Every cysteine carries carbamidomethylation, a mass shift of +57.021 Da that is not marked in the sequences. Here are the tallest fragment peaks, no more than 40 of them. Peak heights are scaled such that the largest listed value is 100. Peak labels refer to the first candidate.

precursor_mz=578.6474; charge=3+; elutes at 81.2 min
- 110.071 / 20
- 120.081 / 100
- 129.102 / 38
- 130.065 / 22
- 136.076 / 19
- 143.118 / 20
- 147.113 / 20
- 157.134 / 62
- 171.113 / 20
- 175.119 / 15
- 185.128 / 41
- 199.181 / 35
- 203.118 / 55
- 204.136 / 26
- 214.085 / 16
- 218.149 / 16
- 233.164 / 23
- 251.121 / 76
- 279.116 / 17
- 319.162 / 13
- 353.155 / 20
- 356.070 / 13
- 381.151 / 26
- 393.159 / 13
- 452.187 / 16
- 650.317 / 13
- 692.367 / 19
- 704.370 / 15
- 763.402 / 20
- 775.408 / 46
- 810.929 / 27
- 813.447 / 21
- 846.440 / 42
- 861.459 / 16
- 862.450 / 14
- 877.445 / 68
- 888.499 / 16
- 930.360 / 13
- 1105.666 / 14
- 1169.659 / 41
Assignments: y1 +K (147.113) | y2 +A (218.149) | y6 (650.317) | y8 +PV (846.440) | y11 +PII (1169.659) | y16++ (810.929) | b2 +LA (185.128) | b8 (775.408) | b9 +I (888.499) | y1-H2O (129.102) | y11-CH4SO (1105.666) | b14-H2O++ (692.367) | a2 (157.134) | internal GEGH (381.151) | imm. H (110.071)
Best match: LAGEGHPIIPVM(+15.99)LGDAK
How sure: 99%
Formula: C77H128N20O23S
Measured neutral mass: 1732.920 Da
Order not fixed by the main ion series: G3-H6, P7-I8, P10-V11, M12-D15

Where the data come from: The proteins underwent trypsin digestion. Spectra from Orbitrap Exploris 480, fragmentation method HCD.